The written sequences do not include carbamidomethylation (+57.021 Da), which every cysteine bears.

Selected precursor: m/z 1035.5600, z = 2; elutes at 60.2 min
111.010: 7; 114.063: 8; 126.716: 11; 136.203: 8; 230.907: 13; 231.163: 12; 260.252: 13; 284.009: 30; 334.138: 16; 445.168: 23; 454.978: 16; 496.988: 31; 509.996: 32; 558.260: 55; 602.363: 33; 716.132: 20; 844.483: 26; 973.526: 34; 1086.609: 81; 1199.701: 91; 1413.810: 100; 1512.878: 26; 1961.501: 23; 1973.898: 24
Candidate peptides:
* NSDQLVDVLLEEIGSGLLR, very likely, 90%
Theoretical neutral mass: 2069.1004 Da | Precursor error: +2.4 ppm | Cleavages seen: 8 of 18 | Measured neutral mass: 2069.105 Da
Peak annotations: 602.363 y6, 844.483 y8, 973.526 y9, 1086.609 y10, 1199.701 y11, 1413.810 y13, 1512.878 y14, 445.168 b4, 558.260 b5

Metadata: The analysed material came from Homo sapiens. The protease used was trypsin. The spectra were recorded with HCD fragmentation.